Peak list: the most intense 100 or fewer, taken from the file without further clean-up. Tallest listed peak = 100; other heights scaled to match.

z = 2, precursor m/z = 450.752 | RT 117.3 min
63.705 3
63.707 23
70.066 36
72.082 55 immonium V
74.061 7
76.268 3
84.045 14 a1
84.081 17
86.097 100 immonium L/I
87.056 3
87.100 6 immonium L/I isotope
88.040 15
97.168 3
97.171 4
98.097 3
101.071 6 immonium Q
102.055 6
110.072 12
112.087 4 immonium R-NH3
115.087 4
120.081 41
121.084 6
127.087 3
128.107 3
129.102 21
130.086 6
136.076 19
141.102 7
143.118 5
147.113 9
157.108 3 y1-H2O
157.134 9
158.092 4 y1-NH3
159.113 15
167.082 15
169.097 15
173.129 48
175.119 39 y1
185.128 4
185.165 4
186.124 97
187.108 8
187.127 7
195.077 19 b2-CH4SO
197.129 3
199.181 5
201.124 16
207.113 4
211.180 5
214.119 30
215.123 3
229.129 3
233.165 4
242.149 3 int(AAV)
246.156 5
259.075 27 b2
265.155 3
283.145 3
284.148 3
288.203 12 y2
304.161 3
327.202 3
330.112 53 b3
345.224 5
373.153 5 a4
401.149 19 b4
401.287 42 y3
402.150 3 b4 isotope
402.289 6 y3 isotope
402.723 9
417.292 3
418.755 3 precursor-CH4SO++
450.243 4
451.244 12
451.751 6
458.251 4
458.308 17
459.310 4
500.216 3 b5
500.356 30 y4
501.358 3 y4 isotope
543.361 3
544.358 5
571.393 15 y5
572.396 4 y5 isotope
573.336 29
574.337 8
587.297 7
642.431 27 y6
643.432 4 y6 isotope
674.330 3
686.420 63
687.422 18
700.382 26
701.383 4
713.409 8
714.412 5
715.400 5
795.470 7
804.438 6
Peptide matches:
* [Gln->pyro-Glu]-QM[Oxidation]AAVLLR: 0.99
Elemental formula: C39H69N11O11S | Calculated mass: 899.4899 Da | Matched intensity: 38% | Backbone bonds with an ion: 6 of 7 | Precursor neutral mass: 899.489 Da | Order taken from the database: Q1-M2
Probable co-eluting peptide: NVIDLVAR, charge 2, m/z 450.27; its peaks: b2 214.119, y2 246.156, b3 327.202, y3 345.224, y4 458.308, y5 573.336, y6 686.420

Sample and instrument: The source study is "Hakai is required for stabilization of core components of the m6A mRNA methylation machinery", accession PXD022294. Taxonomy: Drosophila melanogaster. Sample details: strain: S2R+; material: cells; genotype: control knockdown (lacZ dsRNA). Cleaved with trypsin. The fragmentation method was HCD, and the measurements were made on Q Exactive Plus.